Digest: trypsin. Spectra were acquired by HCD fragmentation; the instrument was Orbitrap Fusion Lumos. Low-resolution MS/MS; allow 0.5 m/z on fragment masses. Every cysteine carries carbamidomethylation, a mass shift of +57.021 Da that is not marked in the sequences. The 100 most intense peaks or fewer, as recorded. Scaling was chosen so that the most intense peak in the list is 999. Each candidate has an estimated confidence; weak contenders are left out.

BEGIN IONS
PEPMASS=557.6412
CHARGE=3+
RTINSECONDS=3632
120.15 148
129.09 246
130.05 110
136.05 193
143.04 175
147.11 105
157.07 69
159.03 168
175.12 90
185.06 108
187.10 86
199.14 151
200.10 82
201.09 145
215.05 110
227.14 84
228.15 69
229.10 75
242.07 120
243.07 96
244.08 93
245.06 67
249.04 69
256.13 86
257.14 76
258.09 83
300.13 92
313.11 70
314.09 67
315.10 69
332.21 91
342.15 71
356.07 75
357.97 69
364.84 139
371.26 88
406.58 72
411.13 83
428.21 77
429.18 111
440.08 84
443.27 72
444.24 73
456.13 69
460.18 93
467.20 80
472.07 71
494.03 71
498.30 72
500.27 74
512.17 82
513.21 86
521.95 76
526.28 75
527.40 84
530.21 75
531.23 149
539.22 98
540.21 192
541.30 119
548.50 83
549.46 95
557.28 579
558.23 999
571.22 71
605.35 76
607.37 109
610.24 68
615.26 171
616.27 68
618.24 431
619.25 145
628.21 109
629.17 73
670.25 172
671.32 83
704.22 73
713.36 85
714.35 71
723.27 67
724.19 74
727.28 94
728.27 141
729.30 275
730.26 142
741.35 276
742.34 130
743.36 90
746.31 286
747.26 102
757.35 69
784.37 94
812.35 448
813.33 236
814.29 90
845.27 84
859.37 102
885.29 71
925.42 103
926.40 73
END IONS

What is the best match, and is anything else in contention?
KIADLEAALQSAQNAK, 99%

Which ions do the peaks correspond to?
129.09 -> y1-H2O, 147.11 -> y1, 157.07 -> b3(2+), 242.07 -> b2, 313.11 -> b3, 315.10 -> y3-NH3, 332.21 -> y3, 371.26 -> b7(2+), 411.13 -> b4-NH3, 428.21 -> b4, 460.18 -> y4, 527.40 -> b10(2+), 531.23 -> y5, 618.24 -> y6, 619.25 -> y6 13C, 670.25 -> b6 or b13(2+), 727.28 -> b14(2+), 741.35 -> b7, 742.34 -> b7 13C, 746.31 -> y7, 747.26 -> y7 13C, 812.35 -> b8, 813.33 -> b8 13C, 859.37 -> y8, 925.42 -> b9, 926.40 -> b9 13C

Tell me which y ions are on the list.
y1, y3, y4, y5, y6, y7 and y8.

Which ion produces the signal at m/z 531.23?
m/z 531.23 is assigned as y5, that is, the last 5 residues (AQNAK), charge 1+.

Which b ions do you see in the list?
b2, b3, b4, b7, b8, b9, b10 and b14.

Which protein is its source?
Uncharacterized protein (A0A913WWE5), residues 2201 to 2216.